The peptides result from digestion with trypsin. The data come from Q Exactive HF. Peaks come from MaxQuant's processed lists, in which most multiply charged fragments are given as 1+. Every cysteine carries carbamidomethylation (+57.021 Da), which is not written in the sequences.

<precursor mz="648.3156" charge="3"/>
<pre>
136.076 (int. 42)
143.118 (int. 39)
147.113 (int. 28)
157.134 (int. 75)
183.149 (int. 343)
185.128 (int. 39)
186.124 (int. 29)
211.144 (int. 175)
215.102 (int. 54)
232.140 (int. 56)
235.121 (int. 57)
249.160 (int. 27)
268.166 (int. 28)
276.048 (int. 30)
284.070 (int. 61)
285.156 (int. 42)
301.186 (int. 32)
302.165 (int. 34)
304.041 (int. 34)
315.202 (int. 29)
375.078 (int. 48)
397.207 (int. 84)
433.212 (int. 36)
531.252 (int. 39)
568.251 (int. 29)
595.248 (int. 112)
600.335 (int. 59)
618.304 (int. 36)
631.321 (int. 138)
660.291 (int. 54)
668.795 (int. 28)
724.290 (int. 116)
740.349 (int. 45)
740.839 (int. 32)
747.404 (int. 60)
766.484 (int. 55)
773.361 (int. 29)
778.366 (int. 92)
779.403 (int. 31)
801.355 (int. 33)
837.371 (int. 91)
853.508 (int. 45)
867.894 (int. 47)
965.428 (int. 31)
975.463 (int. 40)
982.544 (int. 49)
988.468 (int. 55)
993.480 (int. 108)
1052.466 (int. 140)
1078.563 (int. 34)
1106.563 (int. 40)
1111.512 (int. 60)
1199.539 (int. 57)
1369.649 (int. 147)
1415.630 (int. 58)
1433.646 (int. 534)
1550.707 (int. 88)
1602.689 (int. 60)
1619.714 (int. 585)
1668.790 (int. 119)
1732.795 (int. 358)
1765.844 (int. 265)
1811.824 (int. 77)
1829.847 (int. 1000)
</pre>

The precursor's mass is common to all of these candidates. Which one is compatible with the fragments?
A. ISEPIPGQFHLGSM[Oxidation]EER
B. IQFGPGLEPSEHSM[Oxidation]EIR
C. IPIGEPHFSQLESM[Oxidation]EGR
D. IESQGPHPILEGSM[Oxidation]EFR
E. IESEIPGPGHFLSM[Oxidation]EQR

C = IPIGEPHFSQLESM[Oxidation]EGR.

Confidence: near certain, 99%
Marked peaks: 1829.847: y16; 1619.714: y14; 1433.646: y12; 1732.795: y15; 183.149: a2; 1765.844: y16-CH4SO; 211.144: b2; 1369.649: y12-CH4SO; 1052.466: y9; 631.321: int. PIGEPH; 1668.790: y15-CH4SO; 724.290: y6; 595.248: y5; 837.371: y7; 397.207: int. PIGE; 1811.824: y16-H2O; 1602.689: y14-NH3; 1415.630: y12-H2O; 1199.539: y10; 235.121: int. PH; 232.140: y2; 988.468: y9-CH4SO; 660.291: y11-NH3²⁺; 1106.563: b10; 531.252: y5-CH4SO; 1078.563: a10; 801.355: y14-H2O²⁺; 965.428: y8; 268.166: int. PIG; 668.795: y11²⁺